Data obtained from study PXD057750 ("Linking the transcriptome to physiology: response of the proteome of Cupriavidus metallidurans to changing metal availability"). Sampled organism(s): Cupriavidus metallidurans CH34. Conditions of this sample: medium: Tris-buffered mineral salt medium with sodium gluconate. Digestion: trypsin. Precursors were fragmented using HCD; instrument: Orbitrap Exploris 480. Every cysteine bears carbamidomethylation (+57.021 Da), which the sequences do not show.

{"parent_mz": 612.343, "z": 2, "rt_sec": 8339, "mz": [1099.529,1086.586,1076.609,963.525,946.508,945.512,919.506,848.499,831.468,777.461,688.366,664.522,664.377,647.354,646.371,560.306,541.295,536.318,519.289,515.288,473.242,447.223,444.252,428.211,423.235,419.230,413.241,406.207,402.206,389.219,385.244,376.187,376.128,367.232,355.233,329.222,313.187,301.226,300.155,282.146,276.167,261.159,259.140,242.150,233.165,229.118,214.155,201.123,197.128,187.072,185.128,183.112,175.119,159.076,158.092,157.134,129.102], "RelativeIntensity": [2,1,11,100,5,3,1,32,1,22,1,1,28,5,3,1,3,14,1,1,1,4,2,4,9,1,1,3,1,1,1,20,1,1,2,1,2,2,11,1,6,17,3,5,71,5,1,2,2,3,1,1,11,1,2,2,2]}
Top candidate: FLDALQLFTR (0.99)
Modified residues: none
Calculated mass: 1222.6710 Da
Cleavages seen: 9 of 9
Taxon: Cupriavidus metallidurans
Measured neutral mass: 1222.671 Da
Order not fixed by the main ion series: none
Labelled peaks: [(175.119, "y1"), (276.167, "y2"), (423.235, "y3"), (536.318, "y4"), (664.377, "y5"), (777.461, "y6"), (848.499, "y7"), (963.525, "y8"), (1076.609, "y9"), (261.159, "b2"), (376.187, "b3"), (447.223, "b4"), (560.306, "b5"), (688.366, "b6"), (158.092, "y1-NH3"), (259.140, "y2-NH3"), (406.207, "y3-NH3"), (519.289, "y4-NH3"), (646.371, "y5-H2O"), (647.354, "y5-NH3"), (831.468, "y7-NH3"), (945.512, "y8-H2O"), (233.165, "a2"), (419.230, "a4"), (157.134, "internal AL-CO"), (159.076, "internal DA-CO"), (185.128, "internal AL"), (187.072, "internal DA"), (201.123, "internal LD-CO"), (214.155, "internal LQ-CO"), (229.118, "internal LD"), (242.150, "internal LQ"), (300.155, "internal LDA"), (313.187, "internal ALQ"), (355.233, "internal LQL"), (389.219, "internal QLF"), (413.241, "internal LDAL"), (428.211, "internal DALQ")]